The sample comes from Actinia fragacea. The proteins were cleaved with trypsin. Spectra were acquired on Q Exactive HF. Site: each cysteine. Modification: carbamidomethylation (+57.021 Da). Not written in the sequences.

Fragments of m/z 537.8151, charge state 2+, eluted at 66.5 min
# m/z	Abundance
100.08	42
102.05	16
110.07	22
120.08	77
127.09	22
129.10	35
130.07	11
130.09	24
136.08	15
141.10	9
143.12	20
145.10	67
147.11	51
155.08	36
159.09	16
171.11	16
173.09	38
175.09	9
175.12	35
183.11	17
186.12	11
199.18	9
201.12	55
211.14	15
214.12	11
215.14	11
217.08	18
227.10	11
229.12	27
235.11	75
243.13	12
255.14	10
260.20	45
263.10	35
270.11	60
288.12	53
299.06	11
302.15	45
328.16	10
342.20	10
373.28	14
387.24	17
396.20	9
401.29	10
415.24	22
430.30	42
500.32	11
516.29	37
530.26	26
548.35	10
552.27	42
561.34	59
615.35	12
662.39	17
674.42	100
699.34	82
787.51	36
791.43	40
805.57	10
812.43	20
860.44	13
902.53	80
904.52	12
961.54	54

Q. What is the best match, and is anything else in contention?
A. ATDILMGLLK
Confidence in the match: 99%
Not ruled out: n/a

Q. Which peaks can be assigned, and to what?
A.
  129.10 y1-H2O
  130.09 y1-NH3
  145.10 a2
  147.11 y1
  155.08 b2-H2O
  173.09 b2
  260.20 y2
  270.11 b3-H2O
  288.12 b3
  302.15 internal LMG
  342.20 internal DIL
  373.28 y3
  415.24 internal ILMG
  430.30 y4
  561.34 y5
  674.42 y6
  787.51 y7
  902.53 y8